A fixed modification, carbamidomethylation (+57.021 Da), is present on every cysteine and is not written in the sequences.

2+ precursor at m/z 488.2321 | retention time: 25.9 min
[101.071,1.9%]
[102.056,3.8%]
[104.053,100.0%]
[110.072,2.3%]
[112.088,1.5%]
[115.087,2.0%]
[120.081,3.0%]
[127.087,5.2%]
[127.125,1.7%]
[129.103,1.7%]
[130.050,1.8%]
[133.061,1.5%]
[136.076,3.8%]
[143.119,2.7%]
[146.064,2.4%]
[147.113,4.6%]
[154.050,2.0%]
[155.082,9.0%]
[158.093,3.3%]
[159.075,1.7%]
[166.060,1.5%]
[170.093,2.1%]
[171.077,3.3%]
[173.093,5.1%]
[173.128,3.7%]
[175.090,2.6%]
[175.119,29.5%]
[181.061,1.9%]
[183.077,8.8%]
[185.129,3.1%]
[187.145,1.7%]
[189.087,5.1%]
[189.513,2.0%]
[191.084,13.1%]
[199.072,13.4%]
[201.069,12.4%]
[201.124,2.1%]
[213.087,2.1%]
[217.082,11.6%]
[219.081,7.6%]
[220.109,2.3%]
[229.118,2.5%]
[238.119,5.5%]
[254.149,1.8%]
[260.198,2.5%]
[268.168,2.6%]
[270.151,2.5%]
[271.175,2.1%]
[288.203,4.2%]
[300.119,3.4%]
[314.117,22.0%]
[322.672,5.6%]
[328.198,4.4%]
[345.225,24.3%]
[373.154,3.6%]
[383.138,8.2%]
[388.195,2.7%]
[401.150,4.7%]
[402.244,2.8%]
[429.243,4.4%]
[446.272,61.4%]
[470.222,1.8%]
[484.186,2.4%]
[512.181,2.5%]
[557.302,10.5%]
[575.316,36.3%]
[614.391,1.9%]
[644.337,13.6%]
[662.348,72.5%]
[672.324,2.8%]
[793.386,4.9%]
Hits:
1. [Gln->pyro-Glu]-QAMSETGIR	firm, 99%
Modified residues: cyclisation to pyroglutamate on the N-terminus
Elemental formula: C39H66N12O15S
Calculated mass: 974.4491 Da
Share of listed intensity explained: 84%
Bonds covered: 7 of 8
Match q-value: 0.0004
Precursor neutral mass: 974.450 Da
Labelled peaks: {"101.071": "imm. Q", "102.056": "imm. E", "104.053": "imm. M", "112.088": "imm. R-NH3", "155.082": "a2", "158.093": "y1-NH3", "159.075": "int TG", "175.119": "y1", "183.077": "b2", "189.087": "int SE-CO", "191.084": "int MS-CO", "199.072": "int SE-H2O", "201.069": "int MS-H2O", "217.082": "int SE", "219.081": "int MS", "271.175": "y2-NH3", "288.203": "y2", "314.117": "b3", "322.672": "y6-H2O++", "328.198": "y3-NH3", "345.225": "y3", "373.154": "a4", "383.138": "b4-H2O", "388.195": "y7-H2O++", "401.150": "b4", "429.243": "y4-NH3", "446.272": "y4", "512.181": "b5-H2O", "557.302": "y5-H2O", "575.316": "y5", "644.337": "y6-H2O", "662.348": "y6", "793.386": "y7"}

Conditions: The peptides result from digestion with trypsin. Tandem mass spectra were obtained on Q Exactive HF by means of HCD fragmentation.